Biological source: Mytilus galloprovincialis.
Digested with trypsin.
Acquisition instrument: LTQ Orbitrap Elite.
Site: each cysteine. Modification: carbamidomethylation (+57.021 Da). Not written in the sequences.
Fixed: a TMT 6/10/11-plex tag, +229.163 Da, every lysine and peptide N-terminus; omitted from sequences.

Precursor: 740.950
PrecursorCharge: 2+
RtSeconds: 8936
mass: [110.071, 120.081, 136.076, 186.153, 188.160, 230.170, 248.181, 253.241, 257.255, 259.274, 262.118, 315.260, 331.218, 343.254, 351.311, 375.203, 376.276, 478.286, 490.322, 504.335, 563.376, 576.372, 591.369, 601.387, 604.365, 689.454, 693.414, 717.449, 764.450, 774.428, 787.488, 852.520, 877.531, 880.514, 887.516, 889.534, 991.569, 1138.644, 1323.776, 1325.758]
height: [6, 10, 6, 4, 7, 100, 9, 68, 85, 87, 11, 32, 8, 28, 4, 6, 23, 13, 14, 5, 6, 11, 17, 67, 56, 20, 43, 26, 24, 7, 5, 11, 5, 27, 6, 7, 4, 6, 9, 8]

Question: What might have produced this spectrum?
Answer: IFNIYPQK [very strong, 99%]

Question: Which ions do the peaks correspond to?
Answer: 120.081: Imm-F; 136.076: Imm-Y; 230.170: cleaved tag; 315.260: a1; 343.254: b1; 375.203: internal-FNI; 376.276: y1; 490.322: b2; 504.335: y2; 576.372: a3; 601.387: y3; 604.365: b3; 689.454: a4; 717.449: b4; 764.450: y4; 852.520: a5; 877.531: y5; 880.514: b5; 991.569: y6; 1138.644: y7

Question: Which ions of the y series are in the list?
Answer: y1, y2, y3, y4, y5, y6 and y7.

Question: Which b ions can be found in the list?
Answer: b1, b2, b3, b4 and b5.